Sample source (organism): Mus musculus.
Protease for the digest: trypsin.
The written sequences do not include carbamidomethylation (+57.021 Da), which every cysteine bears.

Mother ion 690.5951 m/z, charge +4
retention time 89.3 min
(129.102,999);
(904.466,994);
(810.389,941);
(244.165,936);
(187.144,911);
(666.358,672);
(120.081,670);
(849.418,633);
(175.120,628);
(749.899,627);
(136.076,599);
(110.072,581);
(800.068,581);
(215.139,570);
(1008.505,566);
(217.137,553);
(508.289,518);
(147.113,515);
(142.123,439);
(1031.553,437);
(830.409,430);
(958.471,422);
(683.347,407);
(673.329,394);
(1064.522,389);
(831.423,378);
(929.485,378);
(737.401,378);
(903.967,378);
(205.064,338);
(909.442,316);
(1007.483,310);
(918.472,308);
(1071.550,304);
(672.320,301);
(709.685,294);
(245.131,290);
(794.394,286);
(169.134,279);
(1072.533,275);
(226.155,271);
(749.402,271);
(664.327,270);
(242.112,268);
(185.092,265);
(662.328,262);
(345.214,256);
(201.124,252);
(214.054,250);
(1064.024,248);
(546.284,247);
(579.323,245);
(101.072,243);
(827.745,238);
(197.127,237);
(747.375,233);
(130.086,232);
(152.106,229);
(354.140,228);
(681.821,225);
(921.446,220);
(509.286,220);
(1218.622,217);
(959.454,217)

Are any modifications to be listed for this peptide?
Yes - oxidation on M3.

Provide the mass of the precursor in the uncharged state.
Applying (m/z − 1.00728) × 4 yields 2758.351 Da.

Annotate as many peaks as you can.
mz,ion
147.113,y1
244.165,y2
345.214,y3
546.284,y5
683.347,y6
830.409,y7
958.471,y8
1071.550,y9
849.418,y14^2
1007.483,y17^2
1064.024,y18^2
709.685,y18^3
747.375,y19^3
800.068,y21^3
662.328,y23^4
215.139,b2
1218.622,b11
129.102,y1-H2O
130.086,y1-NH3
226.155,y2-H2O
197.127,b2-H2O
929.485,b9-H2O
187.144,a2
101.072,immonium Q
110.072,immonium H
120.081,immonium F
1064.522,y18^2 iso1

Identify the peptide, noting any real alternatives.
LTM[Oxidation]GTLLNSDRDHAFLQFHNSTPK
Confidence in the match: 99%